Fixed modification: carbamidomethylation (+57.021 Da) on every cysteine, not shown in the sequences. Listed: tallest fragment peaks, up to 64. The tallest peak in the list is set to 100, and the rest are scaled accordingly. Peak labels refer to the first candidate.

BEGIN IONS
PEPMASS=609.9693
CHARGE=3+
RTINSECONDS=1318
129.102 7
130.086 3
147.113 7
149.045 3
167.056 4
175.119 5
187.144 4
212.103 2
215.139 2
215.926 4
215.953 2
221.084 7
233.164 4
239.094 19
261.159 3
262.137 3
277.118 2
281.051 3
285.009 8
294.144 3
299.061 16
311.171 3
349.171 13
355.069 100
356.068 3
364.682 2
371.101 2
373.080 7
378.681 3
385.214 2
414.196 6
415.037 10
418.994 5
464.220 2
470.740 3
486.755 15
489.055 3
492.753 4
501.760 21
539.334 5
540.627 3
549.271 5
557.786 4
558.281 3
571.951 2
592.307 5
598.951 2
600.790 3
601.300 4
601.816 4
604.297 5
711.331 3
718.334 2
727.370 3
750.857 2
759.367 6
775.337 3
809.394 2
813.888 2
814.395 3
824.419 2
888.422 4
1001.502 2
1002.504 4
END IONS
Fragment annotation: 147.113 = y1, 385.214 = y3, 775.337 = y6, 888.422 = y7, 1001.502 = y8, 759.367 = y13(2+), 571.951 = y15(3+), 212.103 = b2, 311.171 = b3, 378.681 = b7(2+), 414.196 = b8(2+), 470.740 = b9(2+), 129.102 = y1-H2O, 130.086 = y1-NH3, 824.419 = y7-CH4SO, 727.370 = y13-CH4SO(2+), 750.857 = y13-NH3(2+), 294.144 = b3-NH3, 604.297 = parent-NH3(3+)
Proposed sequence: NPVHNGHALLM[+15.9949]QDTHK
Posterior probability: 99%
Other contenders: none found
Modified residues: oxidation on M11
Formula: C77H122N26O24S
Monoisotopic mass: 1826.8846 Da
Precursor mass error: +0.8 ppm
Protein: Bifunctional 3'-phosphoadenosine 5'-phosphosulfate synthase 1 (Papss1, Q60967)
Protein positions: 422-437
Species: Mus musculus
Residues whose order the peaks leave open: H4-H7, M11-D13, T14-H15

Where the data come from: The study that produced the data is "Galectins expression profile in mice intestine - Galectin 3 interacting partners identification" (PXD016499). The analysed material came from Mus musculus. Conditions of this sample: strain: C57BL/6; material: jejunum enterocytes. Protease used: trypsin. The peptide ions were fragmented by HCD.